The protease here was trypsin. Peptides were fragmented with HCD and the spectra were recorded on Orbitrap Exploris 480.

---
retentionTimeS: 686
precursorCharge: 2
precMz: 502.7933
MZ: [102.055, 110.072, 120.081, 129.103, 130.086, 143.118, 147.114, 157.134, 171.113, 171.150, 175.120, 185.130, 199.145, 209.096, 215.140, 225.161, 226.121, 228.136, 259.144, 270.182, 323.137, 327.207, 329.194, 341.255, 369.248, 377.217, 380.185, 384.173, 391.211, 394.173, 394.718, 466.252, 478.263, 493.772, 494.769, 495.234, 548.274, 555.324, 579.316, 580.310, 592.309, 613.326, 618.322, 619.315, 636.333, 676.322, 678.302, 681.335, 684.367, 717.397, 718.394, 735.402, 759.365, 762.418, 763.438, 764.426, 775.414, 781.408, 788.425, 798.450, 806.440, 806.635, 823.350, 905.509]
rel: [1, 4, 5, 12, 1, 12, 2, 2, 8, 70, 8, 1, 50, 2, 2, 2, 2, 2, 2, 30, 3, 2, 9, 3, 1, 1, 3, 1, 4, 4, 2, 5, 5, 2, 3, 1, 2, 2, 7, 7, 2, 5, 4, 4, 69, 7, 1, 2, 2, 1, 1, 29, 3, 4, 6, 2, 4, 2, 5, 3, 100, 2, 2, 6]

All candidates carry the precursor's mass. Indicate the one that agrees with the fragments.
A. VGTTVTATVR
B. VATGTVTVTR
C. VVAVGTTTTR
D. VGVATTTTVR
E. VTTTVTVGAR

C. b and y ions matched: 2 for A, 3 for B, 11 for C, 3 for D and 2 for E.

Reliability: confident, 99%
Explained peaks: 143.118 internal VA-CO, 171.113 internal VA, 171.150 a2, 175.120 y1, 199.145 b2, 228.136 internal AVG, 259.144 y2-NH3, 270.182 b3, 327.207 internal VAVG, 341.255 a4, 369.248 b4, 377.217 y3, 394.718 y8-H2O^2+, 478.263 y4, 579.316 y5, 618.322 y6-H2O, 636.333 y6, 717.397 y7-H2O, 735.402 y7, 788.425 y8-H2O, 806.440 y8, 905.509 y9